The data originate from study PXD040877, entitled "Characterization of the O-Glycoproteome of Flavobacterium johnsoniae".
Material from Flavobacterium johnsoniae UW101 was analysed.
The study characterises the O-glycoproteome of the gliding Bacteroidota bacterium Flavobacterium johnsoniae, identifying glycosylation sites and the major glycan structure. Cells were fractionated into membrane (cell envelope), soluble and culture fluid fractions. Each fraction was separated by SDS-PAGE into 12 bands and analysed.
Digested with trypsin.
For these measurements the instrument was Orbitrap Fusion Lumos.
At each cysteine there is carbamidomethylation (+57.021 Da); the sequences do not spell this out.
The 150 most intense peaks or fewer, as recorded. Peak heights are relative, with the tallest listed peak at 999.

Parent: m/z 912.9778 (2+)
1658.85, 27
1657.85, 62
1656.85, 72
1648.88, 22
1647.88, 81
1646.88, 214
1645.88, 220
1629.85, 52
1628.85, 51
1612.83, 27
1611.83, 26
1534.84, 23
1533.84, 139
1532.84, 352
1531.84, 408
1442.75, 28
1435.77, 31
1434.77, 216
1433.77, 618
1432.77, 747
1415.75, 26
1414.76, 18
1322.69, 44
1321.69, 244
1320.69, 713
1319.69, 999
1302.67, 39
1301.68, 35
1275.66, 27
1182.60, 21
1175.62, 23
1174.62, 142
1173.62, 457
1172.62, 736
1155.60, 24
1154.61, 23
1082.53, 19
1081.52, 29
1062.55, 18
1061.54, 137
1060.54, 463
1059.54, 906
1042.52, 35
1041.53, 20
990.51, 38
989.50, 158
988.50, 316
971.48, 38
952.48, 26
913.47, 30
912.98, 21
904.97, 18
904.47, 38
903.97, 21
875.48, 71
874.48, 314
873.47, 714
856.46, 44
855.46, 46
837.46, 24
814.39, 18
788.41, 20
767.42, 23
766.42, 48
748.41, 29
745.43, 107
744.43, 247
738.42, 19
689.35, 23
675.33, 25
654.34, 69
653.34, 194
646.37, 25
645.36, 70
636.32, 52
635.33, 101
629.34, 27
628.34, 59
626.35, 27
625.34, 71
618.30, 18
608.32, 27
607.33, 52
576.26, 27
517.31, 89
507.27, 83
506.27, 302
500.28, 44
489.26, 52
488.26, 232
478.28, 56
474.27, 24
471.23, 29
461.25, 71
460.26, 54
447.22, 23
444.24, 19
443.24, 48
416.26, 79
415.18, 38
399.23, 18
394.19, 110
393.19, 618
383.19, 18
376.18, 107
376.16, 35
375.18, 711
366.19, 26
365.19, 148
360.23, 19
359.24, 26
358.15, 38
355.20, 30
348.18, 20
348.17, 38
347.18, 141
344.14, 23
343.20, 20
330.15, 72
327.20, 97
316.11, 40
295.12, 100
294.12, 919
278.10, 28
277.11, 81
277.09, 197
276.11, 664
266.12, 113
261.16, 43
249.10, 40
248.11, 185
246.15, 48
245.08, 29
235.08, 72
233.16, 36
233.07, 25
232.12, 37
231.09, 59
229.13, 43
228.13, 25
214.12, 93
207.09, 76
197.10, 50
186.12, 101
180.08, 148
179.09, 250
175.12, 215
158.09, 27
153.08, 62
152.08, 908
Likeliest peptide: (+42.01)-HNVLFIADEVQTGIAR [probable]
Modifications: acetylation on the N-terminus; Molecular formula: C81H129N23O25; Error: -6.5 ppm; Intensity explained: 90%
Interpreted peaks: y12 1319.69 | b2 294.12 | a1 152.08 | y10 1059.54 | y13 1432.77 | y11 1172.62 | y8 873.47 | y12 13C 1320.69 | b3-18 375.18 | b2-18 276.11 | y13 13C 1433.77 | b3 393.19 | y10 13C 1060.54 | y11 13C 1173.62 | y14 1531.84 | y14 13C 1532.84 | y9 988.50 | y8 13C 874.48 | b4 506.27 | y7 744.43 | y12 13C2 1321.69 | b4-18 488.26 | y15 1645.88 | y13 13C2 1434.77 | y1 175.12 | y15 13C 1646.88 | b2-17 277.09 | b5 653.34 | y9 13C 989.50 | b1 180.08 | a3 365.19 | y11 13C2 1174.62 | y14 13C2 1533.84 | y10 13C2 1061.54 | a2 266.12 | b3 13C 394.19 | b3-18 13C 376.18 | y7 13C 745.43 | b5-18 635.33 | NV-28 internal 186.12 | b2 13C 295.12 | NVL internal 327.20 | NV internal 214.12 | y5 517.31 | b4 13C 507.27 | y15 13C2 1647.88 | b2-18 13C 277.11 | y4 416.26 | y8 13C2 875.48 | a5 625.34 | y6 645.36 | b5 13C 654.34 | a1 13C 153.08 | y6-17 628.34 | a4 478.28 | b4-18 13C 489.26 | y15-17 13C 1629.85 | y15-17 1628.85 | y2 246.15 | b6 766.42 | y8-18 855.46 | y5-17 500.28 | y8-18 13C 856.46 | y12 13C3 1322.69 | y2-17 229.13 | LF internal 261.16 | ADE internal 316.11 | y12-17 1302.67 | ADEV internal 415.18 | y9-17 971.48 | prec-17^2 904.47 | y9 13C2 990.51 | LF-28 internal 233.16 | b3-17 376.16 | y12-18 1301.68 | y10-17 1042.52 | y13 13C3 1435.77 | b9 1081.52 | DE internal 245.08 | b6-18 748.41 | b2-17 13C 278.10 | y1-17 158.09 | a5 13C 626.35 | y6-17 13C 629.34 | a3 13C 366.19 | y3 359.24 | b8 952.48 | y13-17 1415.75 | y6 13C 646.37 | VQ internal 228.13 | y11-17 1155.60 | NVLF internal 474.27 | b7 837.46 | y11 13C3 1175.62 | y11-18 1154.61 | b6 13C 767.42 | DEV internal 344.14 | y14 13C3 1534.84 | FIAD internal 447.22 | y15 13C3 1648.88 | prec-18^2 903.97 | prec^2 912.98 | y10-18 1041.53 | TGIA internal 343.20 | a6 738.42 | VLF internal 360.23 | b9 13C 1082.53 | prec-17^2 13C 904.97 | y10 13C3 1062.55 | y4-17 399.23 | y13-18 1414.76